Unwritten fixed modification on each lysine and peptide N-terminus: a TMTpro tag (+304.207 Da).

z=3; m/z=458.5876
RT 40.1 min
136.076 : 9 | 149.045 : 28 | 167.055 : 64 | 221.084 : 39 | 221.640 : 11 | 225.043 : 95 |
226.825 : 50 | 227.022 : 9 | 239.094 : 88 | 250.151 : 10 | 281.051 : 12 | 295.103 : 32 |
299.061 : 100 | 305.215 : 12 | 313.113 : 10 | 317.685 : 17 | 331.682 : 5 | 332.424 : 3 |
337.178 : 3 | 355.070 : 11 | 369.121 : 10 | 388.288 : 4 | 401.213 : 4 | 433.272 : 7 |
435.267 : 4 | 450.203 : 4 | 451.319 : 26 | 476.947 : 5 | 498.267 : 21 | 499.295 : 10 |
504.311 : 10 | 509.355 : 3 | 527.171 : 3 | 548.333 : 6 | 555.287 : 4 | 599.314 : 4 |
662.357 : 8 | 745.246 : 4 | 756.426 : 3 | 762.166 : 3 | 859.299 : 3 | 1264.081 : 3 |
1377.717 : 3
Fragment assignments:
y3: 401.213
y4: 498.267
y5: 599.314
b1++: 221.640
b2: 499.295
b2++: 250.151
b3: 662.357
b3++: 331.682
imm. Y: 136.076
tag ion: 305.215
ID: HGYLTPPER, probability 0.90
Molecular formula: C56[13C]7H97N15[15N]2O17
Monoisotopic mass: 1372.7424 Da
Precursor mass error: -1.0 ppm
Bonds covered: 6 of 8
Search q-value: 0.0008

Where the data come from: enzyme=trypsin. Acquired on Orbitrap Fusion Lumos.